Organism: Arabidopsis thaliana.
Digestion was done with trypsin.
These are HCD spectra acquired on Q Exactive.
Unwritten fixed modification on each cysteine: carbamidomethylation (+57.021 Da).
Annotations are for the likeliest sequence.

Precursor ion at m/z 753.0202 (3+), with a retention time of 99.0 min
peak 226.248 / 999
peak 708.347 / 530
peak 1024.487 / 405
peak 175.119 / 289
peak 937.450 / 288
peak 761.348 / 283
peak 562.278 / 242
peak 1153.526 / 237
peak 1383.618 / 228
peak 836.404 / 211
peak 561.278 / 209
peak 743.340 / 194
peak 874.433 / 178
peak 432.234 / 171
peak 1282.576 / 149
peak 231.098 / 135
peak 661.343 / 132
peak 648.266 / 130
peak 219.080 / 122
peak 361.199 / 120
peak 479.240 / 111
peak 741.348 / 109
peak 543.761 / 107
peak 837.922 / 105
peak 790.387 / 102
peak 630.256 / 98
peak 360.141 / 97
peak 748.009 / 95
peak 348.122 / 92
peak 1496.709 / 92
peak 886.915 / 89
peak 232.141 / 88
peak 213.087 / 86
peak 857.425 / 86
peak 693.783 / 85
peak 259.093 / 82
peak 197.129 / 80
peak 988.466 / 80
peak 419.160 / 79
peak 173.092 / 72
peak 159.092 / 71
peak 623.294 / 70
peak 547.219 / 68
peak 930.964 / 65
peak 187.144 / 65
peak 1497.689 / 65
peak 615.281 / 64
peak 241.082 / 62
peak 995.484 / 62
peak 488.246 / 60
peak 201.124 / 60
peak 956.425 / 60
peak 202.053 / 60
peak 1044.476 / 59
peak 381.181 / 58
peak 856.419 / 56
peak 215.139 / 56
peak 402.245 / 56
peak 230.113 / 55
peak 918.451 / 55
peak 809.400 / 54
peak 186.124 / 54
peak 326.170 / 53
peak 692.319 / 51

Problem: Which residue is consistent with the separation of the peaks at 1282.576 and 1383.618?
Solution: They sit 101.042 apart, and that matches threonine (T) (residue mass 101.048).

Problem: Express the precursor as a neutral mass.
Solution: The m/z less the proton mass (1.00728), all multiplied by 3, is 2256.039 Da.

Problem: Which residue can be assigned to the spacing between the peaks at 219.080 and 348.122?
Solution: Observed 129.042, residue mass 129.043, matched to glutamate (E).

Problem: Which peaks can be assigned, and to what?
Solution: 175.119 (y1); 361.199 (y2); 432.234 (y3); 561.278 (y4); 708.347 (y5); 836.404 (y6); 937.450 (y7); 1024.487 (y8); 1153.526 (y9); 1282.576 (y10); 1383.618 (y11); 692.319 (y11 2+); 1496.709 (y12); 219.080 (b2); 348.122 (b3); 419.160 (b4); 547.219 (b5); 648.266 (b6); 761.348 (b7); 874.433 (b8); 630.256 (b6-H2O); 743.340 (b7-H2O); 856.419 (b8-H2O); 187.144 (int TI-CO); 197.129 (int TI-H2O); 213.087 (int TE-H2O); 215.139 (int TI); 230.113 (int QT); 231.098 (int TE); 241.082 (int EE-H2O); 259.093 (int EE); 360.141 (int TEE); 159.092 (Imm-W)

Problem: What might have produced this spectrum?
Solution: AM[+15.9949]EAQTIITEESTQFEAWR
Estimated probability: 99%

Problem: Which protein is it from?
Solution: Glutamyl-tRNA reductase 1, chloroplastic (HEMA1, P42804), residues 419 to 437 (not unique: other genes encoding it, 2).